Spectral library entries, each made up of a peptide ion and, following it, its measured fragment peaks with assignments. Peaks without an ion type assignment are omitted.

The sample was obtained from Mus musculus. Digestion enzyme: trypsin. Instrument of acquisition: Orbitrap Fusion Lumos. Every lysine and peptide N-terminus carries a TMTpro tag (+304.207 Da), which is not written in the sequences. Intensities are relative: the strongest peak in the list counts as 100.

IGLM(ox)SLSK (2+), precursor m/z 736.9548
305.214	56	cleaved tag
390.303	39	a1
418.298	100	b1
451.319	44	y1
475.319	15	b2
538.352	25	y2
560.408	10	a3
588.404	20	b3
651.436	11	y3
704.954	18	precursor-CH4SO++
821.502	16	y5-CH4SO
991.611	11	y7-CH4SO
Match probability: 99%

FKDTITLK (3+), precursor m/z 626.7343
305.214	46	cleaved tag
451.320	100	y1
452.282	26	b1
564.404	36	y2
665.452	67	y3
778.539	25	y4
879.581	34	y5
999.613	76	b3
1100.661	35	b4
1213.744	20	b5
1314.792	22	b6
Match probability: 99%

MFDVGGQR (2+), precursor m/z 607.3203
112.087	6	imm(R-NH3)
158.092	10	y1-NH3
175.118	43	y1
186.087	5	internal-GQ
286.150	8	y2-NH3
305.214	7	cleaved tag
343.173	6	y3-NH3
400.194	9	y4-NH3
408.260	3	a1
417.220	8	y4
436.254	12	b1
499.262	5	y5-NH3
516.288	100	y5
583.324	3	b2
631.315	4	y6
698.350	31	b3
778.383	4	y7
854.438	4	b5
Match probability: 99%